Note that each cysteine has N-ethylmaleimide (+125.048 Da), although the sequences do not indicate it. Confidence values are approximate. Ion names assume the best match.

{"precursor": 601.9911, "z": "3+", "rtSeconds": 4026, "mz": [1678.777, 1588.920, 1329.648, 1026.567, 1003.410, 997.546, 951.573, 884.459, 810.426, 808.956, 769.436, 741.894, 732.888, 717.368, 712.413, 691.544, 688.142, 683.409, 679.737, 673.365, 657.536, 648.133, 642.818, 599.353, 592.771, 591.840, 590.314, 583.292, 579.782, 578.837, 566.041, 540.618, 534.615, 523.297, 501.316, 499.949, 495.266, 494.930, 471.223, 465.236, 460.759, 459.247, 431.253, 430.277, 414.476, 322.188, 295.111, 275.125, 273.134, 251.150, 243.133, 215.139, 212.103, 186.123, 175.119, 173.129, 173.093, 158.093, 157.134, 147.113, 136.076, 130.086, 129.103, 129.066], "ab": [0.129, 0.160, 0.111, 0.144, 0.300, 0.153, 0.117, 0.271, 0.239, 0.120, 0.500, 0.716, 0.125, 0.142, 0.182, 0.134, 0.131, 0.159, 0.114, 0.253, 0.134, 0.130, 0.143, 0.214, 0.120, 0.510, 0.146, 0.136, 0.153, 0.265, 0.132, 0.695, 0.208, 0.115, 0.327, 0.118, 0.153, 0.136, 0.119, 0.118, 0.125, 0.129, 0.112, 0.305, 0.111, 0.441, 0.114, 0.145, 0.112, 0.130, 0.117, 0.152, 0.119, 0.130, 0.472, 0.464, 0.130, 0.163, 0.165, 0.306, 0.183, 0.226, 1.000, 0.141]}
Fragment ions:
y1 +R	175.12
y4 +ALA	430.28
y5 +A	501.32
y7 +PN	712.41
y8 +G	769.44
y9 +D	884.46
y10 +I	997.55
y12++ +GK	591.84
y13++ +Y	673.37
y14++ +H	741.89
y14+++	494.93
y15++ +H	810.43
y15+++	540.62
b3 +ALH	322.19
b4 +H	459.25
b8++	460.76
y1-NH3	158.09
y14-H2O++	732.89
a2	157.13
a4	431.25
imm(Y)	136.08
y14+++ iso1	495.27
Ranked matches:
* ALHHYGKIDGPNAALAR, probability 99%
Modified residues: none; Matched intensity: 46%; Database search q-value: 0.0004; Neutral mass: 1802.951 Da

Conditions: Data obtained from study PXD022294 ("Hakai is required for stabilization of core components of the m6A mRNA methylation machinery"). Source organism: Drosophila melanogaster. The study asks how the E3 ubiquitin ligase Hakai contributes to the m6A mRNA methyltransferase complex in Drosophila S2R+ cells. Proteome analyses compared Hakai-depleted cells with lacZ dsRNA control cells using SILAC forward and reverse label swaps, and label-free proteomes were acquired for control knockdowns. The sample: strain: S2R+; material: cells; genotype: control knockdown (lacZ dsRNA). For digestion, trypsin was used. The instrument in this experiment was Q Exactive Plus; ions were fragmented by HCD.